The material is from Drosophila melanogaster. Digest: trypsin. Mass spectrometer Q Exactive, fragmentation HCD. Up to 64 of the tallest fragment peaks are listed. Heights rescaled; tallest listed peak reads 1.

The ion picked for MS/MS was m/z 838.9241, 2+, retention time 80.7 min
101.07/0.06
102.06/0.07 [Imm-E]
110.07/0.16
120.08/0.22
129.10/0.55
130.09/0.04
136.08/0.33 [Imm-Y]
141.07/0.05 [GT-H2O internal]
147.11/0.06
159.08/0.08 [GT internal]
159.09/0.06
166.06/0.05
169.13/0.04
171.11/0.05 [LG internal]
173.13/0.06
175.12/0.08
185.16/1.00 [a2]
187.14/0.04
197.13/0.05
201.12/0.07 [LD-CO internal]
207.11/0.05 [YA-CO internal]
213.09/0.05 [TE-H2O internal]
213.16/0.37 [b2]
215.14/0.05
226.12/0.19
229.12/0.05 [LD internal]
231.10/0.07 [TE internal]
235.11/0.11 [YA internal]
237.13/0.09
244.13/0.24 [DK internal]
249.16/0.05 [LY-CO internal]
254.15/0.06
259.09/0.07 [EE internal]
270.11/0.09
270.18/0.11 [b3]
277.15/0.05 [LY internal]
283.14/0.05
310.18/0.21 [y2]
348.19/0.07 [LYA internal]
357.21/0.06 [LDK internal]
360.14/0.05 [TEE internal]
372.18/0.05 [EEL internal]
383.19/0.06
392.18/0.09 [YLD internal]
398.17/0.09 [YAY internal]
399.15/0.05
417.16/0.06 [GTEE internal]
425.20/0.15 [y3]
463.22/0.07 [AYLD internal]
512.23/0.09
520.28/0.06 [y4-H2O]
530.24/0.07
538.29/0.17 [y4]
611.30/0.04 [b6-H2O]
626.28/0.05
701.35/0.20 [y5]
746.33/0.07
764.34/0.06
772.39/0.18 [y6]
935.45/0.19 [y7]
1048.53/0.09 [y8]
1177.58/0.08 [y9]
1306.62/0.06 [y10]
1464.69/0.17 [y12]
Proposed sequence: VLGTEELYAYLDKY (prob. 99%)
Molecular formula: C79H117N15O25
Monoisotopic mass: 1675.8345 Da
Precursor mass error: -0.5 ppm
Matched intensity: 67%
Bonds covered: 11 of 13
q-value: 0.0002
Organism: Drosophila melanogaster
Precursor neutral mass: 1675.834 Da
Termini: one end was not made by the enzyme